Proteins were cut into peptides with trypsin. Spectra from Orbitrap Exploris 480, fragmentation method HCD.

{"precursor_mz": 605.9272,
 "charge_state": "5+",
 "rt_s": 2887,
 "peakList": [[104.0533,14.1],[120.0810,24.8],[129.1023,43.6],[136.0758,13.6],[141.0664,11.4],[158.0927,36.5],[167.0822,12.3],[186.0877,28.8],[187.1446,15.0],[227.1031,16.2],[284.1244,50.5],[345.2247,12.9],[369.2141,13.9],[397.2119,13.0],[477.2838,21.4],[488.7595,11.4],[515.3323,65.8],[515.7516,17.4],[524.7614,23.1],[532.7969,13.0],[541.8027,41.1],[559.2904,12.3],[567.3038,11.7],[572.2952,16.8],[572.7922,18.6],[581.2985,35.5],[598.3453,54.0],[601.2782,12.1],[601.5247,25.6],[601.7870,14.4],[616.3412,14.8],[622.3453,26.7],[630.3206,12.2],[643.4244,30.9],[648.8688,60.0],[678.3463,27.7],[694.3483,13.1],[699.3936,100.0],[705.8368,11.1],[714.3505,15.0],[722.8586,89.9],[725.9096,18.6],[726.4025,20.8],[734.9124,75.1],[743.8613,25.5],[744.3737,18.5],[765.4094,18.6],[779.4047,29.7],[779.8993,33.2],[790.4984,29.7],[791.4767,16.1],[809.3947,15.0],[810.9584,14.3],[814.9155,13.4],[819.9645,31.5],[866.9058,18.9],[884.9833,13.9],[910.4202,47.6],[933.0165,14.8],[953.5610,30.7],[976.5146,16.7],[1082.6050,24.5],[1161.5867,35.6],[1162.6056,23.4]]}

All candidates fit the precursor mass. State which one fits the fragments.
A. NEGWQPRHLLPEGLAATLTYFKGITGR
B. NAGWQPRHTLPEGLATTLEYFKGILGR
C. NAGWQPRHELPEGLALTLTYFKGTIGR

It's B: NAGWQPRHTLPEGLATTLEYFKGILGR.

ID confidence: high
Fragment matches: y3 +LGR (345.2247) | y5 +GI (515.3323) | y6 +K (643.4244) | y7 +F (790.4984) | y8 +Y (953.5610) | y8 2+ (477.2838) | y9 +E (1082.6050) | y9 2+ (541.8027) | y10 2+ +L (598.3453) | y11 2+ +T (648.8688) | y12 2+ +T (699.3936) | y13 2+ +A (734.9124) | y15 2+ +GL (819.9645) | y17 2+ +PE (933.0165) | y17 3+ (622.3453) | b2 +NA (186.0877) | b9 2+ (524.7614) | b10 +L (1161.5867) | b10 2+ (581.2985) | b12 2+ +PE (694.3483) | b13 2+ +G (722.8586) | b14 2+ +L (779.4047) | b15 2+ +A (814.9155) | y9-H2O 2+ (532.7969) | y13-H2O 2+ (725.9096) | y13-NH3 2+ (726.4025) | y15-H2O 2+ (810.9584) | b9-H2O 2+ (515.7516) | b10-H2O 2+ (572.2952) | b10-NH3 2+ (572.7922) | b13-NH3 2+ (714.3505) | a2 (158.0927) | PE internal (227.1031) | PEG internal (284.1244) | LPEG internal (397.2119) | F immonium (120.0810) | Y immonium (136.0758) | b14 2+ iso1 (779.8993)